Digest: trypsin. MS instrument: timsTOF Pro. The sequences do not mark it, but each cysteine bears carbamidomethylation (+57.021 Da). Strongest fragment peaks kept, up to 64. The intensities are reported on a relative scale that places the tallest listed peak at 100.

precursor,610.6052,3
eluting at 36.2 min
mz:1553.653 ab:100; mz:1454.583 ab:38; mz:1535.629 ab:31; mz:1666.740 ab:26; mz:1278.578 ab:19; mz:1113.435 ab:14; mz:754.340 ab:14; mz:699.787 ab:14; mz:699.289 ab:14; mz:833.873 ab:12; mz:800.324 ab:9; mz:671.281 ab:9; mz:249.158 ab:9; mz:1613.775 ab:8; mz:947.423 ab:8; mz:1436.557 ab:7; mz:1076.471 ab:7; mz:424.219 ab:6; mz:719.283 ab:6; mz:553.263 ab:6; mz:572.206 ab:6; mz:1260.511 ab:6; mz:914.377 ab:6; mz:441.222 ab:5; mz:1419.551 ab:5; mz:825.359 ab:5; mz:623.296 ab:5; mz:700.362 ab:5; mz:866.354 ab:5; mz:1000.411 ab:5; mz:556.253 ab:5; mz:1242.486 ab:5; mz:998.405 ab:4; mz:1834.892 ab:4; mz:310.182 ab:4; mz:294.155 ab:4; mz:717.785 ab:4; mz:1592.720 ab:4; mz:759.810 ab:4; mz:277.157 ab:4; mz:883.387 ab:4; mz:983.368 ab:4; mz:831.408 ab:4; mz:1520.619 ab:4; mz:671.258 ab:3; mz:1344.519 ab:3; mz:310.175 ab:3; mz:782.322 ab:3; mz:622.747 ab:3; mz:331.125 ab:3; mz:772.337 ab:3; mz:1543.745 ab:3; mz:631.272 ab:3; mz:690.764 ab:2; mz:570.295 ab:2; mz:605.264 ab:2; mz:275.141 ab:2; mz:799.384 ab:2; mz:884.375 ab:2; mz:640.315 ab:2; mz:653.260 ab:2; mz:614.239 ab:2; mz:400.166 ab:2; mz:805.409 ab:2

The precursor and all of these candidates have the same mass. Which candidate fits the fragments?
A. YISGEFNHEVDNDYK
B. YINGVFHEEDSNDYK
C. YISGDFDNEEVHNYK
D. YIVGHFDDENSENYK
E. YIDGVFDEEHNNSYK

D fits best.

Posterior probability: 99%
Annotation: 249.16 -> a2, 277.16 -> b2, 294.16 -> int VGH, 310.18 -> y2, 331.13 -> int ENS, 400.17 -> int HFD, 424.22 -> y3, 441.22 -> int VGHF, 553.26 -> y4, 556.25 -> y14³⁺, 690.76 -> y11-NH3²⁺, 699.29 -> y11²⁺, 699.79 -> y11²⁺+i, 719.28 -> y12-NH3²⁺, 754.34 -> y6, 825.36 -> y14-NH3²⁺, 833.87 -> y14²⁺, 866.35 -> y7-NH3, 883.39 -> y7, 947.42 -> b8, 998.41 -> y8, 1076.47 -> b9, 1113.44 -> y9, 1242.49 -> y10-H2O, 1260.51 -> y10, 1436.56 -> y12-H2O, 1454.58 -> y12, 1520.62 -> b13, 1535.63 -> y13-H2O, 1553.65 -> y13, 1666.74 -> y14